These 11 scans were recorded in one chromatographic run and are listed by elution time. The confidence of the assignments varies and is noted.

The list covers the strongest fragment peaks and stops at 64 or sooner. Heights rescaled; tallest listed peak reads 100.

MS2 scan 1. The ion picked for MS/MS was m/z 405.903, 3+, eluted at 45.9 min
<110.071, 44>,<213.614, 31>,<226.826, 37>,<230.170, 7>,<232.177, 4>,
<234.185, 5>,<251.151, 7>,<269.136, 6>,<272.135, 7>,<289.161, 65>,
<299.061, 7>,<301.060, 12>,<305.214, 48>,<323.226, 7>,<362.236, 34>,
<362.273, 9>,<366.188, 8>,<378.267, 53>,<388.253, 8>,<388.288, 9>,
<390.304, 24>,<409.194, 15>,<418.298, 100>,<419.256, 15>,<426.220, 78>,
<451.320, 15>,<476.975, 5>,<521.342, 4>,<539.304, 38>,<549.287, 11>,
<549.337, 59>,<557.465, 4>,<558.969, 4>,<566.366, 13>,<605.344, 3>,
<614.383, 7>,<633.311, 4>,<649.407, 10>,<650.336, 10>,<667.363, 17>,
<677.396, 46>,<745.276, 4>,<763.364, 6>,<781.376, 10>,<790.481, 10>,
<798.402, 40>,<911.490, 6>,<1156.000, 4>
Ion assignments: 289.161 = y3, 426.220 = y4, 213.614 = y4²⁺, 539.304 = y5, 667.363 = y6, 798.402 = y7, 418.298 = b1, 549.337 = b2, 677.396 = b3, 790.481 = b4, 272.135 = y3-NH3, 409.194 = y4-NH3, 650.336 = y6-NH3, 781.376 = y7-NH3, 390.304 = a1, 521.342 = a2, 649.407 = a3, 251.151 = LH internal, 110.071 = immonium H, 305.214 = intact tag
Best match: [+304.2071]-IMQLHGGR
Assignment confidence: 0.99

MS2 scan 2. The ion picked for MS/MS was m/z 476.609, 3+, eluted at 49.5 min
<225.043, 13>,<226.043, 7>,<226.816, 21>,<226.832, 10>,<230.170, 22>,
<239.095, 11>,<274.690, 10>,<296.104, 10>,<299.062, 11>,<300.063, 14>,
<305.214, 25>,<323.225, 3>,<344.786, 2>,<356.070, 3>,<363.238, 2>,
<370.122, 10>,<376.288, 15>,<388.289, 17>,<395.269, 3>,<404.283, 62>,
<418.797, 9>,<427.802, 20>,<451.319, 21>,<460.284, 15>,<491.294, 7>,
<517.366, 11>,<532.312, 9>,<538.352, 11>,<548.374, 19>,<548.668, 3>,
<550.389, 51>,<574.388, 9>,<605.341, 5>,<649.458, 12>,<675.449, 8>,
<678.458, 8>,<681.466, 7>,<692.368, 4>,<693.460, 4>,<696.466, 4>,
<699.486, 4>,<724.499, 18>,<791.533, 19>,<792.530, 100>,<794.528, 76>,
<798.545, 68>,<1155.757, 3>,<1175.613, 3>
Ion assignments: 451.319 = y1, 548.374 = y2, 274.690 = y2²⁺, 491.294 = b1, 605.341 = b2, 692.368 = b3, 305.214 = intact tag
Best match: [+304.2071]-WNSSTPK[+304.2071]
Assignment confidence: 0.90

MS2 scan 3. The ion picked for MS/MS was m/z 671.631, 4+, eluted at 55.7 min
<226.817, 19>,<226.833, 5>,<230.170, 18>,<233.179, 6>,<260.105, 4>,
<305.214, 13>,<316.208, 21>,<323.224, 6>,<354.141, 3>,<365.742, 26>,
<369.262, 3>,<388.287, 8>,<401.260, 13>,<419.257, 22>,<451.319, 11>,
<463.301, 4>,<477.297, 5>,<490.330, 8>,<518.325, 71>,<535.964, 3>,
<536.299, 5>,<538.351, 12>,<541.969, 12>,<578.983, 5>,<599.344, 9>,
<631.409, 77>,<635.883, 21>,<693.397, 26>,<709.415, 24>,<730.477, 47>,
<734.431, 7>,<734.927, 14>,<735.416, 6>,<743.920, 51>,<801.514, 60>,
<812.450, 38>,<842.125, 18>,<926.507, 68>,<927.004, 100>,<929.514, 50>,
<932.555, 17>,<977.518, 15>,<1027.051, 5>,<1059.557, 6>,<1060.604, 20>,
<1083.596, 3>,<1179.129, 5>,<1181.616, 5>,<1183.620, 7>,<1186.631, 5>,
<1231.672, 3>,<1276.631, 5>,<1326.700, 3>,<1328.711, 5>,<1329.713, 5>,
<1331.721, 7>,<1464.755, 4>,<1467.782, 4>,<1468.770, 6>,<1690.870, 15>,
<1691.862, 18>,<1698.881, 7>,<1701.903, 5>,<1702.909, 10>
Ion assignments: 451.319 = y1, 538.351 = y2, 709.415 = y4, 635.883 = y6²⁺, 693.397 = y7²⁺, 743.920 = y8²⁺, 812.450 = y9²⁺, 541.969 = y9³⁺, 977.518 = y12²⁺, 1027.051 = y13²⁺, 1083.596 = y14²⁺, 419.257 = b1, 518.325 = b2, 631.409 = b3, 730.477 = b4, 801.514 = b5, 932.555 = b6, 1060.604 = b7, 599.344 = b8²⁺, 490.330 = a2, 260.105 = MQ internal, 354.141 = HTD internal, 305.214 = intact tag
Best match: [+304.2071]-NVIVAMQHTDK[+304.2071]EGNSK[+304.2071]
Assignment confidence: 0.99

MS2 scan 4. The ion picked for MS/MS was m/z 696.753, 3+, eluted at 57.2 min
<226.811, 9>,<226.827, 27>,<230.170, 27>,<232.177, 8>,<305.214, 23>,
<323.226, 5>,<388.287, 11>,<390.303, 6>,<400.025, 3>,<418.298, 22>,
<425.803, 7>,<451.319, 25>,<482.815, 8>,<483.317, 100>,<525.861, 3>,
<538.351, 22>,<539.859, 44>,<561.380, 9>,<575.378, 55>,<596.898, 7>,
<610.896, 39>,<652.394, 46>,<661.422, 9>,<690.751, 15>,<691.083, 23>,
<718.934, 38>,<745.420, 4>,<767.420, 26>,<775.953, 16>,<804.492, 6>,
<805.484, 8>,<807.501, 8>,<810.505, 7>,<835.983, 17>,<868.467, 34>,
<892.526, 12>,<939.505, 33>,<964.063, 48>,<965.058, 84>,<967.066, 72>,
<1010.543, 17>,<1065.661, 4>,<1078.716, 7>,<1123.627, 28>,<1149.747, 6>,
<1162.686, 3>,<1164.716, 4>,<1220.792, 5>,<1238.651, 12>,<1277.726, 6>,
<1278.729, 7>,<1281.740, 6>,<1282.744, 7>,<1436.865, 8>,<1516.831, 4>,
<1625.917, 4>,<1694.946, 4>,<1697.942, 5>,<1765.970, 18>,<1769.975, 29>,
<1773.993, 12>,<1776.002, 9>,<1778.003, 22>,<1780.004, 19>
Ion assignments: 451.319 = y1, 538.351 = y2, 652.394 = y3, 767.420 = y4, 868.467 = y5, 939.505 = y6, 1010.543 = y7, 1123.627 = y8, 1238.651 = y9, 835.983 = y10²⁺, 418.298 = b1, 425.803 = b2²⁺, 483.317 = b3²⁺, 1078.716 = b4, 539.859 = b4²⁺, 1149.747 = b5, 575.378 = b5²⁺, 1220.792 = b6, 610.896 = b6²⁺, 661.422 = b7²⁺, 1436.865 = b8, 718.934 = b8²⁺, 775.953 = b9²⁺, 390.303 = a1, 690.751 = precursor-H2O³⁺, 691.083 = precursor-NH3³⁺, 305.214 = intact tag
Best match: [+304.2071]-IK[+304.2071]DLAATDNSK[+304.2071]
Assignment confidence: 0.99

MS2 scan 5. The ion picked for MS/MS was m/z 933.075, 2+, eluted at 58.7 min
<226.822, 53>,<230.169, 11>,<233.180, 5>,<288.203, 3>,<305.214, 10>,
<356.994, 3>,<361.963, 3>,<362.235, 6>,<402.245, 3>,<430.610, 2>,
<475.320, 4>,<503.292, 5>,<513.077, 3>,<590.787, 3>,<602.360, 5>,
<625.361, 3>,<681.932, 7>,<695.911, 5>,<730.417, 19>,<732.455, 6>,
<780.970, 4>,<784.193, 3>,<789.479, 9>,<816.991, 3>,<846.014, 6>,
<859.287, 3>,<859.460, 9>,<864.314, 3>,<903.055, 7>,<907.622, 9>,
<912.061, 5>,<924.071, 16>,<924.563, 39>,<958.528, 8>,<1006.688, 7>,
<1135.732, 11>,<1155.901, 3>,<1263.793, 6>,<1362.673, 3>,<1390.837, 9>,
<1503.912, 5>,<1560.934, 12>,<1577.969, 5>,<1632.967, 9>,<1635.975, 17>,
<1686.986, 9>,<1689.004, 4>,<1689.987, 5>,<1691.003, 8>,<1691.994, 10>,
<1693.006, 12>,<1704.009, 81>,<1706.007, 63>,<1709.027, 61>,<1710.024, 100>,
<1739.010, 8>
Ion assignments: 288.203 = y2, 402.245 = y3, 503.292 = y4, 602.360 = y5, 730.417 = y6, 859.460 = y7, 958.528 = y8, 1390.837 = y9, 695.911 = y9²⁺, 1503.912 = y10, 362.235 = b1, 475.320 = b2, 907.622 = b3, 1006.688 = b4, 1135.732 = b5, 1263.793 = b6, 681.932 = b7²⁺, 732.455 = b8²⁺, 789.479 = b9²⁺, 846.014 = b10²⁺, 1560.934 = b9-NH3, 780.970 = b9-NH3²⁺, 924.071 = precursor-H2O²⁺, 924.563 = precursor-NH3²⁺, 305.214 = intact tag
Best match: [+304.2071]-GIK[+304.2071]VEQVTNLR
Assignment confidence: 0.99

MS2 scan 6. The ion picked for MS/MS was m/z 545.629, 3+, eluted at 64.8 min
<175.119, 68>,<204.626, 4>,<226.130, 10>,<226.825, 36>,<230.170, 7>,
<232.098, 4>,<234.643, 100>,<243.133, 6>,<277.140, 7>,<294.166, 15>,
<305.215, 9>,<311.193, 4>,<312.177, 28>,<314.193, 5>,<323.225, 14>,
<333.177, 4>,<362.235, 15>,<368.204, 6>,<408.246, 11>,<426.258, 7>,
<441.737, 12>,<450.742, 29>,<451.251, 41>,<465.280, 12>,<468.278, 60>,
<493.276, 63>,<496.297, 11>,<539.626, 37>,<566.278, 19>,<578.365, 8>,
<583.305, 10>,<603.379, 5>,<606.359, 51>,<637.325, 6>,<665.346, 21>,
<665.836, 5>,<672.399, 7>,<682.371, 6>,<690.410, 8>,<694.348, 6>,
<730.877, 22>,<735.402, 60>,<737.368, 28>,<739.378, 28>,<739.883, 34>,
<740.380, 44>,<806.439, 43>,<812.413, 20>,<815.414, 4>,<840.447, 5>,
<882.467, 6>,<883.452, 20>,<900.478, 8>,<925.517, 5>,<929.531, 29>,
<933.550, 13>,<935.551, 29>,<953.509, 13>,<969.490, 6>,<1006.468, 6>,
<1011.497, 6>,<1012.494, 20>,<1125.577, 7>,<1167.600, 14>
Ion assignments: 175.119 = y1, 468.278 = y3, 234.643 = y3²⁺, 583.305 = y4, 682.371 = y5, 900.478 = y7, 450.742 = y7²⁺, 637.325 = y10²⁺, 362.235 = b1, 493.276 = b2, 606.359 = b3, 735.402 = b4, 806.439 = b5, 953.509 = b6, 1167.600 = b8, 730.877 = b10²⁺, 314.193 = y2-NH3, 451.251 = y3-NH3, 226.130 = y3-NH3²⁺, 566.278 = y4-NH3, 665.346 = y5-NH3, 333.177 = y5-NH3²⁺, 812.413 = y6-NH3, 882.467 = y7-H2O, 883.452 = y7-NH3, 441.737 = y7-H2O²⁺, 1012.494 = y8-NH3, 1125.577 = y9-NH3, 465.280 = a2, 578.365 = a3, 925.517 = a6, 539.626 = precursor-H2O³⁺, 243.133 = LE internal, 294.166 = HR internal, 305.215 = intact tag
Best match: [+304.2071]-GMLEAFVDHRR
Assignment confidence: 0.99

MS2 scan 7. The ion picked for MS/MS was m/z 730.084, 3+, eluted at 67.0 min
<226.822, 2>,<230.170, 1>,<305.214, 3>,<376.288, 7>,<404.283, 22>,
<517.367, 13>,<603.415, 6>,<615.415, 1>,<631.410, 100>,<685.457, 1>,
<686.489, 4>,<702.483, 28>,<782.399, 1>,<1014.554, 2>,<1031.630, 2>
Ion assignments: 1031.630 = y6, 782.399 = b4, 305.214 = intact tag
Best match: [+304.2071]-TFNDVYIPNVNRK[+304.2071]
Assignment confidence: 0.60

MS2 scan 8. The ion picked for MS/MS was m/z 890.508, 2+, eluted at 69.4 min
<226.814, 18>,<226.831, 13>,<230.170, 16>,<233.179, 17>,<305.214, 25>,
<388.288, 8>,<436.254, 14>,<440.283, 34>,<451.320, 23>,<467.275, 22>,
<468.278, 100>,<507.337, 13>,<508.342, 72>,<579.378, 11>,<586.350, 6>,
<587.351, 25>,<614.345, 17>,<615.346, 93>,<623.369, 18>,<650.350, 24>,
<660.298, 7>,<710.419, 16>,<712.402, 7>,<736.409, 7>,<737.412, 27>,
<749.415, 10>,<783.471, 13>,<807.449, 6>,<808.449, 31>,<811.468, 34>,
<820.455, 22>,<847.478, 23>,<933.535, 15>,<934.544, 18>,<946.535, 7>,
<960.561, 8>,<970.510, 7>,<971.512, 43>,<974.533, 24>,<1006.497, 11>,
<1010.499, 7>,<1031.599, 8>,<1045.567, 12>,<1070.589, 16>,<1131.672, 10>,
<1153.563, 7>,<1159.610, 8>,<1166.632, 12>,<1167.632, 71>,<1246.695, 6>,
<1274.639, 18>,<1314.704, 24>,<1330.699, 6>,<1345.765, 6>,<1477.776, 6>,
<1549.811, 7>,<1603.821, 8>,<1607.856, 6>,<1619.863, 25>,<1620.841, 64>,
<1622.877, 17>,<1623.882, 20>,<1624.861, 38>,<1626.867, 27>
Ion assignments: 451.320 = y1, 579.378 = y2, 710.419 = y3, 847.478 = y4, 960.561 = y5, 1031.599 = y6, 436.254 = b1, 650.350 = b3, 749.415 = b4, 820.455 = b5, 933.535 = b6, 1070.589 = b7, 614.345 = y8-H2O²⁺, 305.214 = intact tag, 934.544 = b6 M+1
Best match: [+304.2071]-MVDVALHMQK[+304.2071]
Assignment confidence: 0.99
Likely also present: [+304.2071]-YFPVYANDGK[+304.2071]/2 at m/z 891.49, with 508.342 = y2, 615.346 = b2, 623.369 = y3, 712.402 = b3, 737.412 = y4, 808.449 = y5, 811.468 = b4, 971.512 = y6, 974.533 = b5, 1045.567 = b6, 1159.610 = b7, 1167.632 = y8, 1274.639 = b8, 1314.704 = y9

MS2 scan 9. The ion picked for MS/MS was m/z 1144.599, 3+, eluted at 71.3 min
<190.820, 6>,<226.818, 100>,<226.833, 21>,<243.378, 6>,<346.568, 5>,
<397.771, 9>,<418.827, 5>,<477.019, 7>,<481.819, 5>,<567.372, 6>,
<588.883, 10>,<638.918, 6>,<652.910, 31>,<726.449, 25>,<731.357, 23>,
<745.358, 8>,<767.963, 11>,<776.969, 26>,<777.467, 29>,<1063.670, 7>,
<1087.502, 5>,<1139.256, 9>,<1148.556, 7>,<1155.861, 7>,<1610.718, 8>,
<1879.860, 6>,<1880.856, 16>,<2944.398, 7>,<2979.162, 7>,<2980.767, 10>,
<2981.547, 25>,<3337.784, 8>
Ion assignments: 731.357 = y6, 1610.718 = y14, 1879.860 = y17, 397.771 = b2²⁺, 481.819 = b4²⁺, 1063.670 = b5, 588.883 = b6²⁺, 652.910 = b7²⁺, 726.449 = b8²⁺, 776.969 = b9²⁺, 767.963 = b9-H2O²⁺, 777.467 = b9²⁺ M+1
Best match: [+304.2071]-GK[+304.2071]PATLQFTPTANSFDTTVDFQGSHR
Assignment confidence: 0.90

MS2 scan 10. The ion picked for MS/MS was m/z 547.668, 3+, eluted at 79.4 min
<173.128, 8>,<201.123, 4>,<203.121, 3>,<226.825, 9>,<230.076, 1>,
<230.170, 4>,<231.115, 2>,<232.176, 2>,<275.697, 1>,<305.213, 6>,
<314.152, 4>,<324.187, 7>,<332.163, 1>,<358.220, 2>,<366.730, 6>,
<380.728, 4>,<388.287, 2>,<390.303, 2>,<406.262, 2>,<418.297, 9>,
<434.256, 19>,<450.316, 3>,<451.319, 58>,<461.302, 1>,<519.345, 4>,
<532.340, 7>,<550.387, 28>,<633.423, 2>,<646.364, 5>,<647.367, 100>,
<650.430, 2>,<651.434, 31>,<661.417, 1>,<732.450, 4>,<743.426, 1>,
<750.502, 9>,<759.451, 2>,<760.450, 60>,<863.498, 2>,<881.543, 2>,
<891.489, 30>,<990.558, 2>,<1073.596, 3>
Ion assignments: 451.319 = y1, 550.387 = y2, 275.697 = y2²⁺, 651.434 = y3, 750.502 = y4, 881.543 = y5, 418.297 = b1, 532.340 = b2, 647.367 = b3, 760.450 = b4, 891.489 = b5, 990.558 = b6, 633.423 = y3-H2O, 743.426 = b4-NH3, 1073.596 = b7-H2O, 390.303 = a1, 732.450 = a4, 863.498 = a5, 173.128 = VT-CO internal, 201.123 = VT internal, 203.121 = MV-CO internal, 230.076 = ND internal, 231.115 = MV internal, 314.152 = MVT-H2O internal, 332.163 = MVT internal, 305.213 = intact tag
Best match: [+304.2071]-LNDIMVTVK[+304.2071]
Assignment confidence: 0.99

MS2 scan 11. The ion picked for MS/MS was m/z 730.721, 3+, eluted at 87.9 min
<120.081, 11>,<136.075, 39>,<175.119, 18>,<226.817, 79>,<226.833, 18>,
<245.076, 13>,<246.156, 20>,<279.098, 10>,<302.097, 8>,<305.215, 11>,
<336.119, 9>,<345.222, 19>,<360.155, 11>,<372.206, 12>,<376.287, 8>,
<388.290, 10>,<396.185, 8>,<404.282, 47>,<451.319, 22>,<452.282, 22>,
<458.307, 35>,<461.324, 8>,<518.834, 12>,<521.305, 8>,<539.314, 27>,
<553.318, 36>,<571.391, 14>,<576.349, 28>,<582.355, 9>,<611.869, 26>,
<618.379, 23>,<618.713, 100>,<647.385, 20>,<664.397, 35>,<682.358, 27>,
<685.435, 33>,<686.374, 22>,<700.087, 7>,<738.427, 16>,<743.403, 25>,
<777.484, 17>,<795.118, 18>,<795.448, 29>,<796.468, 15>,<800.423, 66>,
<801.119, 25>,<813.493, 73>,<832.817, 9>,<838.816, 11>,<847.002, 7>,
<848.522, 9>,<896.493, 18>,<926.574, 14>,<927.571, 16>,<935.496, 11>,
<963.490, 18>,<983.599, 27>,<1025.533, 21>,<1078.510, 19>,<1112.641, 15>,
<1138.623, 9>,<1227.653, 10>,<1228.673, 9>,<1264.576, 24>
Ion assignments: 175.119 = y1, 246.156 = y2, 345.222 = y3, 458.307 = y4, 571.391 = y5, 685.435 = y6, 813.493 = y7, 926.574 = y8, 983.599 = y9, 1112.641 = y10, 452.282 = b1, 539.314 = b2, 743.403 = b4, 800.423 = b5, 963.490 = b6, 1078.510 = b7, 1264.576 = b9, 796.468 = y7-NH3, 521.305 = b2-H2O, 935.496 = a6, 245.076 = DE internal, 279.098 = YD internal, 302.097 = DEG internal, 336.119 = GYD internal, 120.081 = immonium F, 136.075 = immonium Y, 305.215 = intact tag, 927.571 = y8 M+1
Best match: [+304.2071]-FSFGGYDEGIQNILVAR
Assignment confidence: 0.99
Likely also present: [+304.2071]-K[+304.2071]AIDDAAAGK[+304.2071]PFDTSLLETLEGLAHR/5 at m/z 731.22, with 553.318 = y5, 682.358 = y6, 795.448 = y7, 896.493 = y8, 1025.533 = y9, 1138.623 = y10

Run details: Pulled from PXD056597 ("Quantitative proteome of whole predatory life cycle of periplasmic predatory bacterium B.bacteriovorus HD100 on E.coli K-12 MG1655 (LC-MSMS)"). Sample source (organism): Bdellovibrio bacteriovorus HD100. The study measures the proteome of the predatory bacterium Bdellovibrio bacteriovorus HD100 across its whole predatory life cycle on Escherichia coli K-12 MG1655 prey, sampling from 15 min to 7 h after mixing, plus attack-phase predator and prey-only controls. Each biological replicate (five in total) was TMTpro 18-plex labelled with a pooled reference, then fractionated at high pH before LC-MS/MS. Experimental condition: strain: HD100 and K-12 MG1655; material: cell pellet; genotype: wild type; medium: Ca/HEPES buffer. Digest: trypsin. Tandem mass spectra were obtained on Orbitrap Fusion Lumos.